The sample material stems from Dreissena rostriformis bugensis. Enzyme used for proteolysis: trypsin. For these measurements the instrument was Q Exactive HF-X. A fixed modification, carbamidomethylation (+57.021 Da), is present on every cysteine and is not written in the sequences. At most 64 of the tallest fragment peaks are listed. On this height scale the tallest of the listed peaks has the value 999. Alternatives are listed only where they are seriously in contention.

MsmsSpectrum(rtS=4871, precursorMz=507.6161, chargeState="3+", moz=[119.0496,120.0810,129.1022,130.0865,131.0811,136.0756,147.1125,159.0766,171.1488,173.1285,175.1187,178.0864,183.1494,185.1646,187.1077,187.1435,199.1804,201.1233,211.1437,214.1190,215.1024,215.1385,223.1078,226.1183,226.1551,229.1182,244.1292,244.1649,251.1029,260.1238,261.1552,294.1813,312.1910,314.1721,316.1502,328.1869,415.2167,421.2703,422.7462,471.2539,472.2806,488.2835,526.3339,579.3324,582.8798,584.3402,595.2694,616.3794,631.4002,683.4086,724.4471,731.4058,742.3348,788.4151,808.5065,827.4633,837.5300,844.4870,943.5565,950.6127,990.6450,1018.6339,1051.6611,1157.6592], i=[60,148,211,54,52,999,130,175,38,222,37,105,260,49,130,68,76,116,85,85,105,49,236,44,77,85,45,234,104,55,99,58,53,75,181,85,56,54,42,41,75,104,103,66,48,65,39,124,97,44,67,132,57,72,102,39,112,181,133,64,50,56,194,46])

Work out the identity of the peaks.
y(1)	147.1125
y(2)	261.1552
y(2)²⁺	131.0811
y(5)	488.2835
y(6)	616.3794
y(7)	731.4058
y(8)	844.4870
y(8)²⁺	422.7462
y(9)	943.5565
y(9)²⁺	472.2806
y(11)	1157.6592
y(11)²⁺	579.3324
b(2)	251.1029
y(1)-H2O	129.1022
y(1)-NH3	130.0865
y(2)-NH3	244.1292
y(5)-NH3	471.2539
y(8)-NH3	827.4633
a(2)	223.1078
internal DVV	314.1721
internal SID	316.1502
internal IDV	328.1869
internal SIDV	415.2167
immonium Y	136.0756

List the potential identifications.
YSIDVVLDKGAVNK, probability 99%
Another precursor seems to contribute: TGTPITLLNRPIPK/3 at m/z 507.64, with b(2) 159.0766, y(2) 244.1649, b(3) 260.1238, y(6) 724.4471, y(7) 837.5300, y(8) 950.6127, y(9) 1051.6611